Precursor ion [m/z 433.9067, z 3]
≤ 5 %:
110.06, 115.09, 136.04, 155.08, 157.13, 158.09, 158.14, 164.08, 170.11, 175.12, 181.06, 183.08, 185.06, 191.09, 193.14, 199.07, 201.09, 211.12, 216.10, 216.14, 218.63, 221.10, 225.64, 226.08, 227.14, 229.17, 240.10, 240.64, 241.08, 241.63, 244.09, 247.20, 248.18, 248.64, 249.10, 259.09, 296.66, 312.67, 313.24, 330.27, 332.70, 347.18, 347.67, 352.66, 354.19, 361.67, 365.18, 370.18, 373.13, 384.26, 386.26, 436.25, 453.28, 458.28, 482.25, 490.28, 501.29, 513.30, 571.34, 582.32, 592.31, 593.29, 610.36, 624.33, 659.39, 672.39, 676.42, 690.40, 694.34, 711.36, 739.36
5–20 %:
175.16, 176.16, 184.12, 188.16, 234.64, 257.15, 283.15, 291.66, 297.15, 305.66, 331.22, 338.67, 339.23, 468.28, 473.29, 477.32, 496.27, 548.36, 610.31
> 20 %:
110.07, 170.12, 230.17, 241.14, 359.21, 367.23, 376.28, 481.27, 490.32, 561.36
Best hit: [+229.1629]-HNEEANK[+229.1629]
Assignment confidence: secure
Competing matches: none in contention
Modified residues: a TMT 6/10/11-plex tag on the N-terminus and a TMT 6/10/11-plex tag on K7
Precursor mass error: -0.1 ppm
Intensity explained: 62%
Cleavages seen: 6 of 6
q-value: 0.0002
Protein: Chromosome alignment-maintaining phosphoprotein 1 (CHAMP1, Q96JM3)
Protein's organism: Homo sapiens
Measured neutral mass: 1298.698 Da
Fragment annotation: 230.17 [cleaved tag], 367.23 [b1], 376.28 [y1], 241.14 [b2^2], 490.32 [y2], 481.27 [b2], 110.07 [immonium H], 561.36 [y3], 305.66 [b3^2], 339.23 [a1], 610.31 [b3], 473.29 [y2-NH3], 297.15 [b3-NH3^2], 184.12 [b1^2], 453.28 [a2], 672.39 [y4-H2O], 582.32 [a3], 711.36 [a4], 690.40 [y4], 370.18 [b4^2], 593.29 [b3-NH3], 739.36 [b4], 241.08 [int EE-H2O], 296.66 [b3-H2O^2], 226.08 [int NE-H2O], 216.10 [int NE-CO], 592.31 [b3-H2O], 361.67 [b4-NH3^2], 259.09 [int EE], 244.09 [int NE], 201.09 [int EA], 373.13 [int NEE], 183.08 [int EA-H2O]

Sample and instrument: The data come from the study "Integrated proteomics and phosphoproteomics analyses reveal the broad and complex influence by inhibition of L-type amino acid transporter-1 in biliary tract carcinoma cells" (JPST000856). Taxonomy: Homo sapiens. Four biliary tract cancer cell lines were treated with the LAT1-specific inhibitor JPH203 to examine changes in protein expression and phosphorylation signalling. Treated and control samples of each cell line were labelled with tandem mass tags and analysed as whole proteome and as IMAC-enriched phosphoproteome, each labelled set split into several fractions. Digestion protease: trypsin. Instrument = Q Exactive.